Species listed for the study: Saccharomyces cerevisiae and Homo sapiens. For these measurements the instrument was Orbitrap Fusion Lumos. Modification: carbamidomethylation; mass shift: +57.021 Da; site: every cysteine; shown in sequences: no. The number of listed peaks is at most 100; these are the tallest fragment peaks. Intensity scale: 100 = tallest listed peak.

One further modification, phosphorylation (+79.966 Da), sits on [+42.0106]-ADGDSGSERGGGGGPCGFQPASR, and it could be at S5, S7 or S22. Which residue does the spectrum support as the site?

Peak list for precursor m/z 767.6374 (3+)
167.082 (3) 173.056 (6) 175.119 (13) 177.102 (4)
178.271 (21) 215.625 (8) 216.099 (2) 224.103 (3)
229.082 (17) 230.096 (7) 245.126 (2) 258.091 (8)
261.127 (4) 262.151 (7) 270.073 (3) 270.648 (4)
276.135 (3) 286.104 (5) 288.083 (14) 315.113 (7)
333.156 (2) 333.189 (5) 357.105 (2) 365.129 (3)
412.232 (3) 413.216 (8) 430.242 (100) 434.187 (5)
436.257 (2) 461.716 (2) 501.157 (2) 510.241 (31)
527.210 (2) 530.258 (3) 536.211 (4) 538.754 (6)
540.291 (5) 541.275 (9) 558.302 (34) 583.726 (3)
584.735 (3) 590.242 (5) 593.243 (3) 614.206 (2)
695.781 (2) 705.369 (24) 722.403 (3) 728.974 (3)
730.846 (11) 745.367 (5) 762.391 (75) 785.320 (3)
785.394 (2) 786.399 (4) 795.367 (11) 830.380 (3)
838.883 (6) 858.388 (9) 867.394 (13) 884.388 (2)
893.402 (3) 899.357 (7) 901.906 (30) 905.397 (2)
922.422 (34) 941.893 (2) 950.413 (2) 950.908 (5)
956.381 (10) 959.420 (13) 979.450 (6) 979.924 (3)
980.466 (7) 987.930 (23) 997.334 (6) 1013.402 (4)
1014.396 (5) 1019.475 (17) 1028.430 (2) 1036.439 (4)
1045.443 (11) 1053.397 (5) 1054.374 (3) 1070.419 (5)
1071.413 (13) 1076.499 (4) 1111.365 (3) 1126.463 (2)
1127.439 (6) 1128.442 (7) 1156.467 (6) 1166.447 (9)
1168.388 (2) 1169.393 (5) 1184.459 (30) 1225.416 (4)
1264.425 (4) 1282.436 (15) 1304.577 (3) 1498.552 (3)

What is seen for y17(2+) at 838.883 and y18(2+) at 867.394 fits S5 and does not fit S7. Agreement with y4 at 430.242, y7 at 762.391 and y8 at 922.422 is found for S5 but not for S22. [+42.0106]-ADGDS[+79.9663]GSERGGGGGPCGFQPASR, modified at S5.

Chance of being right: 0.85
Runners-up: [+42.0106]-ADGDSGS[+79.9663]ERGGGGGPCGFQPASR (0.10)
Interpreted peaks, assuming the first: 430.242 is y4; 762.391 is y7; 922.422 is y8; 558.302 is y5; 510.241 is y9(2+); 901.906 is y19-98(2+); 1184.459 is b14-98; 705.369 is y6; 987.930 is y21-98(2+); 229.082 is b2; 1019.475 is y9; 1282.436 is b14; 288.083 is DGD internal; 959.420 is y20-98(2+); 175.119 is y1; 867.394 is y18(2+); 1045.443 is y22-98(2+); 795.367 is y16(2+); 730.846 is y15(2+); 956.381 is b10-98; 541.275 is y5-17; 858.388 is y18-18(2+); 258.091 is PC internal; 215.625 is y4(2+); 413.216 is y4-17; 262.151 is y2; 315.113 is GPC internal; 899.357 is b9-98; 230.096 is PC-28 internal; 1128.442 is b13-98+i; 838.883 is y17(2+); 1127.439 is b13-98; 997.334 is b9; 538.754 is y10(2+); 173.056 is DG internal; 333.189 is y3; 1070.419 is b12-98; 286.104 is b3; 540.291 is y5-18; 1014.396 is b11-98+i; 590.242 is PCGFQ internal; 745.367 is y7-17; 270.648 is y5-18(2+); 1264.425 is b14-18; 1225.416 is b13; 1013.402 is b11-98; 1076.499 is y10; 1304.577 is y14; 276.135 is FQ internal; 412.232 is y4-18; 1111.365 is b11; 1498.552 is b17-98; 365.129 is CGF internal; 245.126 is y2-17; 905.397 is y8-17; 614.206 is b7-98; 1168.388 is b12; 333.156 is GFQ internal; 461.716 is y8(2+); 941.893 is y19-18(2+)